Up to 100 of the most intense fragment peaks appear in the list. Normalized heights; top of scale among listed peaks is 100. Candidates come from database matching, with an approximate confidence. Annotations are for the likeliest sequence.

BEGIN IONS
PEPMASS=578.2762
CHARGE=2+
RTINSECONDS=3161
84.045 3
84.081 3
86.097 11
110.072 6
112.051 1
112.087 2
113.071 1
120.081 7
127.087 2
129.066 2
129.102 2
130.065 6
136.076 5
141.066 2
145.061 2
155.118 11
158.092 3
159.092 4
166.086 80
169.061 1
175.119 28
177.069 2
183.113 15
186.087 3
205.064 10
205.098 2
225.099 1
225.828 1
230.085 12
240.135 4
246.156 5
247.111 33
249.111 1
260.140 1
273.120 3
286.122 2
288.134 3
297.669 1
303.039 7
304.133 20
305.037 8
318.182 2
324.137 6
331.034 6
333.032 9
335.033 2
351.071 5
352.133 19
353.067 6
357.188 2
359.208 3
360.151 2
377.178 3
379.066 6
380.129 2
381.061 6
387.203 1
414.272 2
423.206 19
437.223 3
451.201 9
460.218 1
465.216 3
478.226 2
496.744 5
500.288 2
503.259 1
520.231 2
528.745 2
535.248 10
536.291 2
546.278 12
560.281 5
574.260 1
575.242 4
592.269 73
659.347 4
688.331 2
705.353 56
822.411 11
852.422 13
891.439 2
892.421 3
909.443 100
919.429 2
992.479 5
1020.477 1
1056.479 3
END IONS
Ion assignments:
ion	m/z
y1	175.119
y3	377.178
y4	478.226
y5	535.248
y6	592.269
y7	705.353
y8	852.422
y9	909.443
y10	1056.479
y10^2+	528.745
b2	247.111
b3	304.133
b4	451.201
y1-NH3	158.092
y2-NH3	273.120
y3-NH3	360.151
y4-H2O	460.218
y6-H2O	574.260
y6-NH3	575.242
y7-NH3	688.331
y9-H2O	891.439
y9-NH3	892.421
y10-CH4SO	992.479
y10-CH4SO^2+	496.744
y10-NH3^2+	520.231
b2-CH4SO	183.113
b3-CH4SO	240.135
b3-H2O	286.122
b4-CH4SO	387.203
b5-CH4SO	500.288
b5-H2O	546.278
a4	423.206
int(M[Oxidation]G-CO)	177.069
int(M[Oxidation]G)	205.064
int(GF)	205.098
int(GFI)	318.182
int(M[Oxidation]GF)	352.133
int(M[Oxidation]GFI)	465.216
immonium L/I	86.097
immonium R-NH3	112.087
immonium F	120.081
Top candidate: VM[Oxidation]GFIGGTSDR
How sure: 99%
Alternative assignments: n/a
Theoretical neutral mass: 1154.5390 Da; Error: -1.0 ppm; Backbone bonds with an ion: 9 of 10; Observed mass: 1154.538 Da; Order taken from the database: S9-D10

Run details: The proteins had been digested by trypsin. The mass spectrometer used was Q Exactive HF, with HCD as the fragmentation method.